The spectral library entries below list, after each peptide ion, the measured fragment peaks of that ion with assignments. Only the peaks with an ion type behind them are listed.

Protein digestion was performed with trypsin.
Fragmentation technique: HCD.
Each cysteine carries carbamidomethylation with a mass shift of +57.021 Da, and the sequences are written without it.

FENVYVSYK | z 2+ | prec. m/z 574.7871
120.081 : 58.1 imm F / 129.102 : 11.0 y1-18 / 136.076 : 100.0 imm Y / 147.113 : 11.4 y1 / 249.124 : 20.6 a2 / 277.119 : 7.3 b2 /
391.162 : 5.4 b3 / 397.209 : 9.1 y3 / 496.276 : 5.4 y4 / 659.341 : 9.8 y5 / 872.447 : 11.6 y7 / 1001.490 : 5.5 y8
Chance of being right: 99%

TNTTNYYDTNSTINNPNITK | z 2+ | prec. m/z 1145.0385
212.104 : 14.1 internal-NP / 216.098 : 47.6 b2 / 248.161 : 28.8 y2 / 250.118 : 8.9 internal-NY-28 / 278.114 : 8.1 internal-NY / 299.136 : 17.1 b3-18 /
317.146 : 23.1 b3 / 325.190 : 10.1 internal-PNI / 361.246 : 9.6 y3 / 379.163 : 9.0 internal-TNY / 400.185 : 16.1 b4-18 / 426.239 : 5.3 internal-PNIT /
475.290 : 7.3 y4 / 514.226 : 16.6 b5-18 / 515.211 : 15.3 b5-17 / 532.235 : 8.7 b5 / 572.342 : 100.0 y5 / 677.293 : 7.8 b6-18 /
678.278 : 15.0 b6-17 / 686.384 : 26.0 y6 / 695.306 : 21.0 b6 / 783.406 : 9.2 y7-17 / 800.428 : 46.9 y7 / 841.340 : 9.4 b7-17 /
858.357 : 5.5 b7 / 913.512 : 25.7 y8 / 1014.568 : 19.8 y9 / 1101.602 : 25.4 y10 / 1215.638 : 23.8 y11 / 1299.656 : 7.4 y12-17 /
1316.675 : 29.4 y12 / 1431.714 : 49.9 y13 / 1577.756 : 14.2 y14-17 / 1594.778 : 51.7 y14 / 1757.838 : 14.2 y15 / 1758.827 : 22.0 y15 iso1 /
1871.869 : 14.1 y16
Chance of being right: 99%